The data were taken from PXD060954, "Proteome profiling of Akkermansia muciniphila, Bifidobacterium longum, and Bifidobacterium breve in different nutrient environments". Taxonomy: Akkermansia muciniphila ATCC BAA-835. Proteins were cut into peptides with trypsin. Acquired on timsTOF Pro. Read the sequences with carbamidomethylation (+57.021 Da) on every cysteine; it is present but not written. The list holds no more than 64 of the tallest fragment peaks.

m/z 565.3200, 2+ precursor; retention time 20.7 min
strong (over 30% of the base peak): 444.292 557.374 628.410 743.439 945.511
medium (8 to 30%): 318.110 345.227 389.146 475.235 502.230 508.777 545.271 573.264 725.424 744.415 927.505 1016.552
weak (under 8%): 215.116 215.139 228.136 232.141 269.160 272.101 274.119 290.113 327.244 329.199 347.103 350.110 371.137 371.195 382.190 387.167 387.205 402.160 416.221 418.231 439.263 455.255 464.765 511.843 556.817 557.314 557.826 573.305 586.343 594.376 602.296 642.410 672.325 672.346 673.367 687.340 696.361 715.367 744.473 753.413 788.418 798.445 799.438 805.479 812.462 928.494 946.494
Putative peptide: LAW(ox)DAIVLGR 90%
Modified residues: oxidation on W3
Molecular formula: C52H84N14O14
Calculated mass: 1128.6291 Da
Share of listed intensity explained: 78%
Observed mass: 1128.625 Da
Stretches of unproven order: G9-R10
Peaks accounted for: 743.439 y7, 945.511 y8, 628.410 y6, 444.292 y4, 557.374 y5, 502.230 b4, 573.264 b5, 1016.552 y9, 927.505 y8-H2O, 545.271 a5, 389.146 int. AW(ox)D, 345.227 y3, 318.110 int. W(ox)D, 508.777 y9^2, 725.424 y7-H2O, 387.205 b3, 232.141 y2, 215.116 y2-NH3, 928.494 y8-NH3, 557.314 precursor-NH3^2 M+1, 290.113 int. W(ox)D-CO, 556.817 precursor-NH3^2, 274.119 int. AW(ox)